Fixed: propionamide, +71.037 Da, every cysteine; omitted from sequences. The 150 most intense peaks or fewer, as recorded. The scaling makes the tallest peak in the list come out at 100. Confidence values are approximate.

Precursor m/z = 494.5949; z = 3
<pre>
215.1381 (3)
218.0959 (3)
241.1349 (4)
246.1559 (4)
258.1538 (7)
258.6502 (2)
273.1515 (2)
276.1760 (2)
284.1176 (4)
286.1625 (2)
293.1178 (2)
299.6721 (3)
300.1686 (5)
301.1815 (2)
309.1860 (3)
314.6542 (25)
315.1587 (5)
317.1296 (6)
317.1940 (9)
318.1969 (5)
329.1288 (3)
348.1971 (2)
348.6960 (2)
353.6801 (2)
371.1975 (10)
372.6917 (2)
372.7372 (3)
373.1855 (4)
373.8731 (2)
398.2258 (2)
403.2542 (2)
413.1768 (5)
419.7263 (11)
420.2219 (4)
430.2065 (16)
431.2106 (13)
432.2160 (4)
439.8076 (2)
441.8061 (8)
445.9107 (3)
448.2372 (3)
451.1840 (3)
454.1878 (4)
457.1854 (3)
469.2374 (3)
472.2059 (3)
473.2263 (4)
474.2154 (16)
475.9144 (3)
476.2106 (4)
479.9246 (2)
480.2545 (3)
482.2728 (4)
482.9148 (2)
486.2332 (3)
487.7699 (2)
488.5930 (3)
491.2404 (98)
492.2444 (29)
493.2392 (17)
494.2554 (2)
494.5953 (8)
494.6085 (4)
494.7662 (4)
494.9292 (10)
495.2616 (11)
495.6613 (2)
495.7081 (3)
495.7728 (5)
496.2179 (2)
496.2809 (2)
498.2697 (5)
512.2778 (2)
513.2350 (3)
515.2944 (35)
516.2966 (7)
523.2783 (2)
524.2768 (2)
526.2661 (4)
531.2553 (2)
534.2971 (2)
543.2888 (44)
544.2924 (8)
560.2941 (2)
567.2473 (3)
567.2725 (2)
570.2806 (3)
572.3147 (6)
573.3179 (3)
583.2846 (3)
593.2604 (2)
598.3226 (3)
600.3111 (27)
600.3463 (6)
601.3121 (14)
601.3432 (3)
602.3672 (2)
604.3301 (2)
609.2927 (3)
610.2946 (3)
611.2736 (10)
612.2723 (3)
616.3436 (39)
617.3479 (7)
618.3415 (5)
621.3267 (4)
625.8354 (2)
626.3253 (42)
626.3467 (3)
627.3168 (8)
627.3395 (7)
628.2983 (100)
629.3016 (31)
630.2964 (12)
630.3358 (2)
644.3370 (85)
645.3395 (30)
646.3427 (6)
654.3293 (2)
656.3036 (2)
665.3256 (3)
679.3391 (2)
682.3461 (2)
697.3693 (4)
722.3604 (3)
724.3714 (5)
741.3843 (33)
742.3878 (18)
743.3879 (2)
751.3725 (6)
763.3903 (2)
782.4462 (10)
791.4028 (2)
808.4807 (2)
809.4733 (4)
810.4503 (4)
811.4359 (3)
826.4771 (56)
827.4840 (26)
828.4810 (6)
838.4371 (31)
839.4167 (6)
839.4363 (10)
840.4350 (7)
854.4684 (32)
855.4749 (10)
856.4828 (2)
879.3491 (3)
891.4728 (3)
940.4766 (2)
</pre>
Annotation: 246.1559 -> y2 +AR | 317.1940 -> y3 +A | 491.2404 -> y4 +C | 628.2983 -> y5 +H | 314.6542 -> y5(2+) | 838.4371 -> y7 +PL | 419.7263 -> y7(2+) | 258.1538 -> b2 +TR | 373.1855 -> b3 +D | 430.2065 -> b4 +G | 543.2888 -> b5 +L | 644.3370 -> b6 +T | 741.3843 -> b7 +P | 371.1975 -> b7(2+) | 854.4684 -> b8 +L | 583.2846 -> b10(2+) +HC | 654.3293 -> b12(2+) +AA | 300.1686 -> y3-17 | 473.2263 -> y4-18 | 474.2154 -> y4-17 | 611.2736 -> y5-17 | 682.3461 -> y12-17(2+) | 413.1768 -> b4-17 | 526.2661 -> b5-17 | 626.3253 -> b6-18 | 627.3168 -> b6-17 | 724.3714 -> b7-17 | 515.2944 -> a5 | 616.3436 -> a6 | 826.4771 -> a8 | 488.5930 -> parent-18(3+) | 494.5953 -> parent(3+) | 215.1381 -> internal-LT | 317.1296 -> internal-CAA | 454.1878 -> internal-HCAA | 315.1587 -> y5(2+) M+1 | 492.2444 -> y4 M+1 | 494.9292 -> parent(3+) M+1 | 495.2616 -> parent(3+) M+2 | 516.2966 -> a5 M+1 | 544.2924 -> b5 M+1 | 612.2723 -> y5-17 M+1 | 617.3479 -> a6 M+1 | 629.3016 -> y5 M+1 | 645.3395 -> b6 M+1 | 646.3427 -> b6 M+2 | 742.3878 -> b7 M+1 | 743.3879 -> b7 M+2 | 827.4840 -> a8 M+1 | 828.4810 -> a8 M+2 | 839.4363 -> y7 M+1 | 840.4350 -> y7 M+2 | 855.4749 -> b8 M+1 | 856.4828 -> b8 M+2
First choice: TRDGLTPLHCAAR, 0.99
Mods: only the fixed ones
Formula: C61H104N22O19S
Theoretical neutral mass: 1480.7569 Da
Bond coverage: 11 of 12
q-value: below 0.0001
Measured neutral mass: 1480.763 Da

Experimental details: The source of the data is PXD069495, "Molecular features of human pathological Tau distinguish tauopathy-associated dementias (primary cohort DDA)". In terms of species, the sample is from Homo sapiens. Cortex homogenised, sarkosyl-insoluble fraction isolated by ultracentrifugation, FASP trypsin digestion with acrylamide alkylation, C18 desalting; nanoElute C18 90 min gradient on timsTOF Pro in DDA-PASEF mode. Sample conditions: material: cerebral cortex; clinical group: Alzheimer disease; extract: sarkosyl-insoluble fraction. Digested with trypsin. Analysis was carried out on timsTOF Pro.